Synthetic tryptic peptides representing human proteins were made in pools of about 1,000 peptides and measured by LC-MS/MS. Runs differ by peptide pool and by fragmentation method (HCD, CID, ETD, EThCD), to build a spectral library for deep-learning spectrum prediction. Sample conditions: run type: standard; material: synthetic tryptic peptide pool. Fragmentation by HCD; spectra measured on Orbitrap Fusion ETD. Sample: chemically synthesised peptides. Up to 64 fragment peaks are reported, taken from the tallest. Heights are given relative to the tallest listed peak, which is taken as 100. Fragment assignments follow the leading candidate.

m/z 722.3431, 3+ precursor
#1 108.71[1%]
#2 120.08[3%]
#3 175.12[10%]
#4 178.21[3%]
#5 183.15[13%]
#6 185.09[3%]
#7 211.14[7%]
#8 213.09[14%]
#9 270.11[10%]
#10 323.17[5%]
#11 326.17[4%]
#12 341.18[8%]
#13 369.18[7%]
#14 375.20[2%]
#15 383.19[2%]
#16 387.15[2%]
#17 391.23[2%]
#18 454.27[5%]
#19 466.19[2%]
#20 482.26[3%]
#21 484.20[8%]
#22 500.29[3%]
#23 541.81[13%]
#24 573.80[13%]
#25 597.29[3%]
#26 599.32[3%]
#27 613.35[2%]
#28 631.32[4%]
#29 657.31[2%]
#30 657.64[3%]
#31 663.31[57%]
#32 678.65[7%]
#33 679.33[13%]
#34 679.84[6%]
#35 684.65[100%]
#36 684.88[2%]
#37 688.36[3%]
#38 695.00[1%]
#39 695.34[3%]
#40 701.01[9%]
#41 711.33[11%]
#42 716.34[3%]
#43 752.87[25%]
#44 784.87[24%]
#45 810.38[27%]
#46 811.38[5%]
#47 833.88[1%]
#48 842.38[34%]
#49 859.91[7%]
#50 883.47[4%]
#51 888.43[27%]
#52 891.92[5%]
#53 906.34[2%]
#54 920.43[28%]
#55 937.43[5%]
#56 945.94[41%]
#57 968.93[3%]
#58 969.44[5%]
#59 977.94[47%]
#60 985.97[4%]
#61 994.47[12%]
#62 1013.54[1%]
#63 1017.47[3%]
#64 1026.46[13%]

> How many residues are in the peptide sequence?
19 amino acid residues.

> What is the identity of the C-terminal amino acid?
Arginine [R].

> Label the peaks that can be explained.
120.08 immonium F, 175.12 y1, 183.15 a2, 211.14 b2, 270.11 PN[Deamidated]G internal, 326.17 b3, 369.18 PN[Deamidated]GV internal, 375.20 y3, 383.19 b4, 387.15 N[Deamidated]GVD internal, 454.27 a5, 482.26 b5, 484.20 PN[Deamidated]GVD internal, 500.29 y9(2+), 541.81 y10-CH4SO(2+), 573.80 y10(2+), 597.29 b6, 599.32 y11-CH4SO(2+), 631.32 y11(2+), 679.33 y12-CH4SO(2+), 679.84 y12-CH4SO(2+) isotope, 684.65 y18(3+), 701.01 precursor-CH4SO(3+), 711.33 y12(2+), 716.34 precursor-H2O(3+), 752.87 y13-CH4SO(2+), 784.87 y13(2+), 810.38 y14-CH4SO(2+), 842.38 y14(2+), 859.91 y15-CH4SO(2+), 883.47 y8-NH3, 888.43 y16-CH4SO(2+), 891.92 y15(2+), 920.43 y16(2+), 945.94 y17-CH4SO(2+), 968.93 y17-H2O(2+), 969.44 y17-H2O(2+) isotope, 977.94 y17(2+), 994.47 y18-CH4SO(2+), 1017.47 y18-H2O(2+), 1026.46 y18(2+)

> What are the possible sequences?
* LPN[Deamidated]GVDFC[Carbamidomethyl]DM[Oxidation]VGNVVRAER - almost certain